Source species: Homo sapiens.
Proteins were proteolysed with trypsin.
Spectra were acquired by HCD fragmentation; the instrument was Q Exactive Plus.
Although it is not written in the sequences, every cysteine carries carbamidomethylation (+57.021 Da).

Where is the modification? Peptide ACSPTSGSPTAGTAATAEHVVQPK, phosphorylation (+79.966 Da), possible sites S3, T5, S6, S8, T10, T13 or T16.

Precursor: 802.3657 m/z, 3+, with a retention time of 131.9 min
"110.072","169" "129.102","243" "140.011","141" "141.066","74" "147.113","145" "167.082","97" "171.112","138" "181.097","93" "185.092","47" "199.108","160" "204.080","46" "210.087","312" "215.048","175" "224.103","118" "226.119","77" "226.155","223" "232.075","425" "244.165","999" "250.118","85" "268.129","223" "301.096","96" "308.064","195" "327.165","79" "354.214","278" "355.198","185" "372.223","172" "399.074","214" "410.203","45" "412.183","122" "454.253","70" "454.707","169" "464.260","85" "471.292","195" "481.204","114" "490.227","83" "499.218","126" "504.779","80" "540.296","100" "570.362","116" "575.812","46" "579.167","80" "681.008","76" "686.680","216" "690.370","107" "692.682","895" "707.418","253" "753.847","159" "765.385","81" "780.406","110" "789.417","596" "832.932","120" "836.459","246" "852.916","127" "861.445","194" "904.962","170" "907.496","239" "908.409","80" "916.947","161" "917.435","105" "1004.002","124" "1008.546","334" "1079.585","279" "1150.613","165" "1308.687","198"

Evidence: b3 at 399.074 and y21++ at 1004.002. Fits S3. Does not fit T5. b3 at 399.074, y19++ at 904.962 and y21++ at 1004.002: consistent with S3, not with S6. What is seen for b3 at 399.074, y18++ at 861.445 and y19++ at 904.962 fits S3 and does not fit S8. S3 carries the modification: ACS[+79.9663]PTSGSPTAGTAATAEHVVQPK.

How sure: very high, 99%
Peak identities: y1 = 147.11 | y2 = 244.17 | y3 = 372.22 | y4 = 471.29 | y5 = 570.36 | y6 = 707.42 | y6++ = 354.21 | y7 = 836.46 | y8 = 907.50 | y8++ = 454.25 | y9 = 1008.55 | y9++ = 504.78 | y10 = 1079.59 | y10++ = 540.30 | y11 = 1150.61 | y11++ = 575.81 | y13 = 1308.69 | y14++ = 690.37 | y16++ = 789.42 | y17++ = 832.93 | y18++ = 861.45 | y19++ = 904.96 | y21++ = 1004.00 | b2 = 232.08 | b3 = 399.07 | y1-H2O = 129.10 | y2-H2O = 226.16 | y3-NH3 = 355.20 | y16-H2O++ = 780.41 | b3-H3PO4 = 301.10 | b5-H2O = 579.17 | a2 = 204.08 | int SP-H2O = 167.08 | int PT-CO = 171.11 | int PT-H2O = 181.10 | int SP = 185.09 | int PT = 199.11 | int QP = 226.12 | int PTAG = 327.17 | int HVVQ = 464.26 | imm(H) = 110.07